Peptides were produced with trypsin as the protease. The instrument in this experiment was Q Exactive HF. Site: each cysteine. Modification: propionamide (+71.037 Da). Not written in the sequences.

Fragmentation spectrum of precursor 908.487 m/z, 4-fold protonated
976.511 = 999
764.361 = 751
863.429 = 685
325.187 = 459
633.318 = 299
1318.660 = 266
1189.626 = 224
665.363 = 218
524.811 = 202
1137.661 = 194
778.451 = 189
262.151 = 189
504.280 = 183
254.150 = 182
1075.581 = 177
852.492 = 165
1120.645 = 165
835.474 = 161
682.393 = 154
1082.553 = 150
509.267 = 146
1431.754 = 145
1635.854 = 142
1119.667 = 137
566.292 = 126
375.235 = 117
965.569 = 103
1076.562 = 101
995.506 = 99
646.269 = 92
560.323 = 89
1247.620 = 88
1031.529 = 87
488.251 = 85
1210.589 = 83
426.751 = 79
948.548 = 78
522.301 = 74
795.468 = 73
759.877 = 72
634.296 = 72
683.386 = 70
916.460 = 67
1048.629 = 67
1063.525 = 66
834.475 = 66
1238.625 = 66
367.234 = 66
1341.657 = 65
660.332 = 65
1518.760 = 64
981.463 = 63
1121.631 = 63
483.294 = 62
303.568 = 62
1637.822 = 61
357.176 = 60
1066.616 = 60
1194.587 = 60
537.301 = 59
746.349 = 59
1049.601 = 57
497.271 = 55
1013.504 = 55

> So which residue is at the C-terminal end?
Arginine (R).

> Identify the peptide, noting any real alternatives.
QLGNLGVLGITAPVQYGGSGLGFLENVLVMEEISR, probability 99%

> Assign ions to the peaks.
y2+ (262.151); internal-PVQ (325.187); internal-LEN (357.176); y3+ (375.235); internal-PVQY (488.251); y4+ (504.280); b5-NH3+ (509.267); b6-NH3+ (566.292); y5+ (633.318); b7-NH3+ (665.363); b7+ (682.393); y6-H2O+ (746.349); y6+ (764.361); b8-NH3+ (778.451); b8+ (795.468); b9-H2O+ (834.475); b9-NH3+ (835.474); b9+ (852.492); y7+ (863.429); b10-NH3+ (948.548); b10+ (965.569); y8+ (976.511); y19-NH3++ (995.506); b11-H2O+ (1048.629); b11-NH3+ (1049.601); b11+ (1066.616); y9+ (1075.581); b12-H2O+ (1119.667); b12-NH3+ (1120.645); b12+ (1137.661); y10+ (1189.626); y23-H2O++ (1238.625); y23++ (1247.620); y11+ (1318.660); y12+ (1431.754); y14+ (1635.854)